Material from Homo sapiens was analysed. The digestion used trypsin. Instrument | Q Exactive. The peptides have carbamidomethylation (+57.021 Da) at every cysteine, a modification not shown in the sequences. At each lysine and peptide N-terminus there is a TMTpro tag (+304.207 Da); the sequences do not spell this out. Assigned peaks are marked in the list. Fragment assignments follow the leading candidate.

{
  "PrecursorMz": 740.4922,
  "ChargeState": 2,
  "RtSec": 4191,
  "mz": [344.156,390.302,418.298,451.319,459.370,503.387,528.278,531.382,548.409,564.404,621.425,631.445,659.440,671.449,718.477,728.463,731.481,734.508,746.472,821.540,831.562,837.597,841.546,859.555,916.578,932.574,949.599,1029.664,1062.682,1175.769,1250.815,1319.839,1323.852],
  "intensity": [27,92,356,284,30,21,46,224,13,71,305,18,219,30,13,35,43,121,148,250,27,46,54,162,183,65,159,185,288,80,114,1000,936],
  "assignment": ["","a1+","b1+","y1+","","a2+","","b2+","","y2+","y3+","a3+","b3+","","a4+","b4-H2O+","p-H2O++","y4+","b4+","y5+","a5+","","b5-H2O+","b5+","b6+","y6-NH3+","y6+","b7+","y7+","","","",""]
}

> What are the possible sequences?
LLQSLGLK
Confidence in the match: 0.99

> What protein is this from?
Major vault protein (MVP, Q14764), residues 821 to 828.

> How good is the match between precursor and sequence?
The theoretical value, m/z 740.4913, yields a relative error of +1.1 ppm.

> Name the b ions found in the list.
b1, b2, b3, b4, b5, b6 and b7.

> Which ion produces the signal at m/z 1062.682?
That peak, m/z 1062.682, is y7+: the last 7 residues (LQSLGLK), charge 1+.